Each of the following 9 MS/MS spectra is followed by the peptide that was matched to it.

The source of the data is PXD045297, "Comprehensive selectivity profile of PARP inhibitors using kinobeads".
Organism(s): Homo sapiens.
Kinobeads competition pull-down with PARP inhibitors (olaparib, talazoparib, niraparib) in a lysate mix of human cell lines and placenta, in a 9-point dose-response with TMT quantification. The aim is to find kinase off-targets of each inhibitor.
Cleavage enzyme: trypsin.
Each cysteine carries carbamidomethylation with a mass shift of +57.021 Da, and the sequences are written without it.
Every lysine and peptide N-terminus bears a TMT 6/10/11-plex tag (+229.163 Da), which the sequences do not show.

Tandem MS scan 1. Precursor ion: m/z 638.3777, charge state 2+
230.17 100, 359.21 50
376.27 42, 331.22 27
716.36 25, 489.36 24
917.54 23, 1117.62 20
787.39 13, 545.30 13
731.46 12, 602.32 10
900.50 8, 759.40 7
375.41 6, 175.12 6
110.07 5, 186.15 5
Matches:
1. EWGNALK (99%)
Observed mass: 1274.741 Da; Stretches of unproven order: none
Marked peaks:
230.17 100 tag ion, 359.21 50 b1
376.27 42 y1, 331.22 27 a1
716.36 25 b4, 489.36 24 y2
917.54 23 y6, 1117.62 20 ?
787.39 13 b5, 545.30 13 b2
731.46 12 y5, 602.32 10 b3
900.50 8 b6, 759.40 7 a5
375.41 6 ?, 175.12 6 ?
110.07 5 ?, 186.15 5 ?

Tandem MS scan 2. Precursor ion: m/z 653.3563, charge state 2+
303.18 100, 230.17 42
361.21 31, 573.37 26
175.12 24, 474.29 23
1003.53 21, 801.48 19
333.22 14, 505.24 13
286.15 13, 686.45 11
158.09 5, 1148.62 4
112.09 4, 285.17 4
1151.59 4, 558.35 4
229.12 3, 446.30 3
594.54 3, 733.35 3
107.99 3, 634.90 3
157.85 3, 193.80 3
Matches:
1. MLVLDSDQR (99%)
Observed mass: 1304.698 Da; Stretches of unproven order: S6-D7
Marked peaks:
303.18 100 y2, 230.17 42 tag ion
361.21 31 b1, 573.37 26 b3
175.12 24 y1, 474.29 23 b2
1003.53 21 b7, 801.48 19 b5
333.22 14 a1, 505.24 13 y4
286.15 13 y2-NH3, 686.45 11 b4
158.09 5 y1-NH3, 1148.62 4 ?
112.09 4 immonium R-NH3, 285.17 4 y2-H2O
1151.59 4 ?, 558.35 4 ?
229.12 3 internal LD, 446.30 3 a2
594.54 3 ?, 733.35 3 y6
107.99 3 ?, 634.90 3 ?
157.85 3 ?, 193.80 3 ?

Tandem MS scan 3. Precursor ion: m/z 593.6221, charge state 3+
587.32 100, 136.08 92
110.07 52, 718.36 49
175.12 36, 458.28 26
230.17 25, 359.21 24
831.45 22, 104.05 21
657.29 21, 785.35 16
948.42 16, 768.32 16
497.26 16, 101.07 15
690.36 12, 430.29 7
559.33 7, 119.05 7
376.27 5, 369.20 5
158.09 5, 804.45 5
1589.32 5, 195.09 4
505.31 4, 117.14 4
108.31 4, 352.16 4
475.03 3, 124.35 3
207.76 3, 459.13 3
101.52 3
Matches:
1. EVEMLYQCQGHR (99%)
Observed mass: 1777.844 Da; Stretches of unproven order: G10-H11
Marked peaks:
587.32 100 b3, 136.08 92 immonium Y
110.07 52 immonium H, 718.36 49 b4
175.12 36 y1, 458.28 26 b2
230.17 25 tag ion, 359.21 24 b1
831.45 22 b5, 104.05 21 immonium M
657.29 21 y5, 785.35 16 y6
948.42 16 y7, 768.32 16 y6-NH3
497.26 16 y4, 101.07 15 immonium Q
690.36 12 a4, 430.29 7 a2
559.33 7 a3, 119.05 7 ?
376.27 5 ?, 369.20 5 y3
158.09 5 y1-NH3, 804.45 5 ?
1589.32 5 ?, 195.09 4 internal GH
505.31 4 ?, 117.14 4 ?
108.31 4 ?, 352.16 4 ?
475.03 3 ?, 124.35 3 ?
207.76 3 ?, 459.13 3 ?
101.52 3 ?

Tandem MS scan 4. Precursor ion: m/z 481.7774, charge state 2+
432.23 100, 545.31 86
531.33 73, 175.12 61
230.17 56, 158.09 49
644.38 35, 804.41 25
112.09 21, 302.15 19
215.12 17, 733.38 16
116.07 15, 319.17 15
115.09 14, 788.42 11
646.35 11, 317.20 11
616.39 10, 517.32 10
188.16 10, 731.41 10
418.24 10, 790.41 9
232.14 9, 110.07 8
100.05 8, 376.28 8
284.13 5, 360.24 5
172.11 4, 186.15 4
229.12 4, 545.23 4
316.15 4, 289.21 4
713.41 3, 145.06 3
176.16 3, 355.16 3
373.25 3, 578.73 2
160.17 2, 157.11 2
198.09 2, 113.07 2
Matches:
1. SDLVSGR (99%)
Observed mass: 961.540 Da; Stretches of unproven order: none
Marked peaks:
432.23 100 b2, 545.31 86 b3
531.33 73 y5, 175.12 61 y1
230.17 56 tag ion, 158.09 49 y1-NH3
644.38 35 b4, 804.41 25 ?
112.09 21 immonium R-NH3, 302.15 19 y3-NH3
215.12 17 y2-NH3, 733.38 16 ?
116.07 15 ?, 319.17 15 y3
115.09 14 ?, 788.42 11 ?
646.35 11 y6, 317.20 11 b1
616.39 10 a4, 517.32 10 a3
188.16 10 ?, 731.41 10 b5
418.24 10 y4, 790.41 9 ?
232.14 9 y2, 110.07 8 ?
100.05 8 ?, 376.28 8 ?
284.13 5 ?, 360.24 5 ?
172.11 4 ?, 186.15 4 ?
229.12 4 internal DL, 545.23 4 ?
316.15 4 ?, 289.21 4 a1
713.41 3 b5-H2O, 145.06 3 internal SG
176.16 3 ?, 355.16 3 ?
373.25 3 ?, 578.73 2 ?
160.17 2 ?, 157.11 2 y1-H2O
198.09 2 ?, 113.07 2 ?

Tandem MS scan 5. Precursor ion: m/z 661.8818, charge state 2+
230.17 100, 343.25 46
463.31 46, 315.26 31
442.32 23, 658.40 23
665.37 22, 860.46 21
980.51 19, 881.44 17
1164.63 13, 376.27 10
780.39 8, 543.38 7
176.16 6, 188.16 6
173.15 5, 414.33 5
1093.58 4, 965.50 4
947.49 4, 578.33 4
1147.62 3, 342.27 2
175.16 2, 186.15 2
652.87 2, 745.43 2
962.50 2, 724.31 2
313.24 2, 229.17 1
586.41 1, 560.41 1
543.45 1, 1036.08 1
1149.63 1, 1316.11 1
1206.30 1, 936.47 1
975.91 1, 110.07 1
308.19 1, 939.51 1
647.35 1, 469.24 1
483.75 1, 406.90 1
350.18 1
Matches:
1. IVTDSDSK (99%)
Observed mass: 1321.749 Da; Stretches of unproven order: none
Marked peaks:
230.17 100 tag ion, 343.25 46 b1
463.31 46 y2, 315.26 31 a1
442.32 23 b2, 658.40 23 b4
665.37 22 y4, 860.46 21 b6
980.51 19 y7, 881.44 17 y6
1164.63 13 ?, 376.27 10 y1
780.39 8 y5, 543.38 7 b3
176.16 6 ?, 188.16 6 ?
173.15 5 ?, 414.33 5 a2
1093.58 4 ?, 965.50 4 ?
947.49 4 b7, 578.33 4 y3
1147.62 3 ?, 342.27 2 ?
175.16 2 ?, 186.15 2 ?
652.87 2 p-H2O++, 745.43 2 b5
962.50 2 y7-H2O, 724.31 2 ?
313.24 2 ?, 229.17 1 ?
586.41 1 ?, 560.41 1 ?
543.45 1 ?, 1036.08 1 ?
1149.63 1 ?, 1316.11 1 ?
1206.30 1 ?, 936.47 1 ?
975.91 1 ?, 110.07 1 ?
308.19 1 ?, 939.51 1 ?
647.35 1 y4-H2O, 469.24 1 ?
483.75 1 ?, 406.90 1 ?
350.18 1 ?

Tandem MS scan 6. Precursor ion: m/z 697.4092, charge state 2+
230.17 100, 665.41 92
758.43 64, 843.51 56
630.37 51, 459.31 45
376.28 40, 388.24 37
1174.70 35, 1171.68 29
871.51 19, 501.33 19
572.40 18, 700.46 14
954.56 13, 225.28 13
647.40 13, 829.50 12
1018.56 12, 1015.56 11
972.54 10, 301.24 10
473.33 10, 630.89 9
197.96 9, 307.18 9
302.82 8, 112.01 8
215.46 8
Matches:
1. GTLEQIM[+15.9949]K (99%)
Observed mass: 1392.804 Da; Stretches of unproven order: G1-T2
Marked peaks:
230.17 100 tag ion, 665.41 92 p-CH4SO++
758.43 64 b5, 843.51 56 a6
630.37 51 b4, 459.31 45 y2-CH4SO
376.28 40 y1, 388.24 37 b2
1174.70 35 ?, 1171.68 29 ?
871.51 19 b6, 501.33 19 b3
572.40 18 y3-CH4SO, 700.46 14 y4-CH4SO
954.56 13 ?, 225.28 13 ?
647.40 13 ?, 829.50 12 y5-CH4SO
1018.56 12 ?, 1015.56 11 ?
972.54 10 ?, 301.24 10 ?
473.33 10 a3, 630.89 9 ?
197.96 9 ?, 307.18 9 ?
302.82 8 ?, 112.01 8 ?
215.46 8 ?

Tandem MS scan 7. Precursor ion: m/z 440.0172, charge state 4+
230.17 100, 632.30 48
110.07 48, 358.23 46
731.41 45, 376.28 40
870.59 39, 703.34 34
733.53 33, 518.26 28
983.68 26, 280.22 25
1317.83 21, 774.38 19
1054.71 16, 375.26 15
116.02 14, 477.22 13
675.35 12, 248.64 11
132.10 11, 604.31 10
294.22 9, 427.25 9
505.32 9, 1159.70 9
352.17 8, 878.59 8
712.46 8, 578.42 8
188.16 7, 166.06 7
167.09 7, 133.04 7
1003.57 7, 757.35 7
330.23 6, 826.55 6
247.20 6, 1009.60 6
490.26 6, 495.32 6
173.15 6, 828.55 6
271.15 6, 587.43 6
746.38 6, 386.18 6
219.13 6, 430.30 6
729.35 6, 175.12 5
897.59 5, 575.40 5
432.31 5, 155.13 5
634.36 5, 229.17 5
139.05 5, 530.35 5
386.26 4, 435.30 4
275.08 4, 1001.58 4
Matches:
1. QCNAAIHKK (99%)
Observed mass: 1756.040 Da; Stretches of unproven order: none
Marked peaks:
230.17 100 tag ion, 632.30 48 b3
110.07 48 immonium H, 358.23 46 b1
731.41 45 ?, 376.28 40 y1
870.59 39 y3, 703.34 34 b4
733.53 33 y2, 518.26 28 b2
983.68 26 y4, 280.22 25 ?
1317.83 21 ?, 774.38 19 b5
1054.71 16 y5, 375.26 15 ?
116.02 14 ?, 477.22 13 ?
675.35 12 a4, 248.64 11 ?
132.10 11 ?, 604.31 10 a3
294.22 9 ?, 427.25 9 ?
505.32 9 ?, 1159.70 9 ?
352.17 8 ?, 878.59 8 ?
712.46 8 ?, 578.42 8 ?
188.16 7 ?, 166.06 7 ?
167.09 7 ?, 133.04 7 immonium C(cam)
1003.57 7 ?, 757.35 7 b5-NH3
330.23 6 a1, 826.55 6 ?
247.20 6 ?, 1009.60 6 ?
490.26 6 a2, 495.32 6 internal HK
173.15 6 ?, 828.55 6 ?
271.15 6 ?, 587.43 6 ?
746.38 6 a5, 386.18 6 ?
219.13 6 ?, 430.30 6 ?
729.35 6 ?, 175.12 5 ?
897.59 5 ?, 575.40 5 ?
432.31 5 ?, 155.13 5 ?
634.36 5 ?, 229.17 5 ?
139.05 5 ?, 530.35 5 ?
386.26 4 ?, 435.30 4 ?
275.08 4 internal CN, 1001.58 4 ?

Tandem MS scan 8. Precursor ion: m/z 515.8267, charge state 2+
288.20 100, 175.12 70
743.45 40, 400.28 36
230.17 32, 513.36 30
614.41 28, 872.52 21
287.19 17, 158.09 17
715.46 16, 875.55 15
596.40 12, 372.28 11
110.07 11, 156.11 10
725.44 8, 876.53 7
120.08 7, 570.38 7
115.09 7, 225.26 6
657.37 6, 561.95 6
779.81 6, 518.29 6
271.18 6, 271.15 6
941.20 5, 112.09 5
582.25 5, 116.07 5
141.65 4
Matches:
1. GLLTEIR (98%)
Observed mass: 1029.639 Da; Stretches of unproven order: none
Marked peaks:
288.20 100 y2, 175.12 70 y1
743.45 40 b5, 400.28 36 b2
230.17 32 tag ion, 513.36 30 b3
614.41 28 b4, 872.52 21 ?
287.19 17 b1, 158.09 17 y1-NH3
715.46 16 ?, 875.55 15 ?
596.40 12 b4-H2O, 372.28 11 a2
110.07 11 ?, 156.11 10 ?
725.44 8 b5-H2O, 876.53 7 ?
120.08 7 ?, 570.38 7 ?
115.09 7 ?, 225.26 6 ?
657.37 6 ?, 561.95 6 ?
779.81 6 ?, 518.29 6 y4
271.18 6 y2-NH3, 271.15 6 ?
941.20 5 ?, 112.09 5 immonium R-NH3
582.25 5 ?, 116.07 5 ?
141.65 4 ?

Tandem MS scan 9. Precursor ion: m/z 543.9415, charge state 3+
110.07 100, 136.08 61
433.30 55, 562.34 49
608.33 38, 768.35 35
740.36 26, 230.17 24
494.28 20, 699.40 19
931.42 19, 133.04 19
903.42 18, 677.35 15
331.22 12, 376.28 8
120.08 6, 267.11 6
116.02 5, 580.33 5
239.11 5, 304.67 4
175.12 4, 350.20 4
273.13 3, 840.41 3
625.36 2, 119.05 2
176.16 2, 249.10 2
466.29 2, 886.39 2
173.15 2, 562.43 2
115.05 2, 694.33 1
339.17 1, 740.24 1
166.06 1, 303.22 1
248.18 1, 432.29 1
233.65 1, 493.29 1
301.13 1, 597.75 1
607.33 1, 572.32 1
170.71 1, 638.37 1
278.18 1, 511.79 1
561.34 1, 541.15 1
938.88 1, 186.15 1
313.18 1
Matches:
1. TYNCYHEGK (99%)
Observed mass: 1628.803 Da; Stretches of unproven order: none
Marked peaks:
110.07 100 immonium H, 136.08 61 immonium Y
433.30 55 y2, 562.34 49 y3
608.33 38 b3, 768.35 35 b4
740.36 26 a4, 230.17 24 tag ion
494.28 20 b2, 699.40 19 y4
931.42 19 b5, 133.04 19 immonium C(cam)
903.42 18 a5, 677.35 15 ?
331.22 12 b1, 376.28 8 y1
120.08 6 ?, 267.11 6 internal HE
116.02 5 ?, 580.33 5 a3
239.11 5 internal HE-CO, 304.67 4 ?
175.12 4 ?, 350.20 4 y4++
273.13 3 internal YH-CO, 840.41 3 ?
625.36 2 ?, 119.05 2 ?
176.16 2 ?, 249.10 2 internal HE-H2O
466.29 2 a2, 886.39 2 ?
173.15 2 ?, 562.43 2 ?
115.05 2 ?, 694.33 1 ?
339.17 1 ?, 740.24 1 ?
166.06 1 ?, 303.22 1 a1
248.18 1 ?, 432.29 1 ?
233.65 1 ?, 493.29 1 ?
301.13 1 internal YH, 597.75 1 ?
607.33 1 ?, 572.32 1 ?
170.71 1 ?, 638.37 1 ?
278.18 1 ?, 511.79 1 ?
561.34 1 ?, 541.15 1 ?
938.88 1 ?, 186.15 1 ?
313.18 1 ?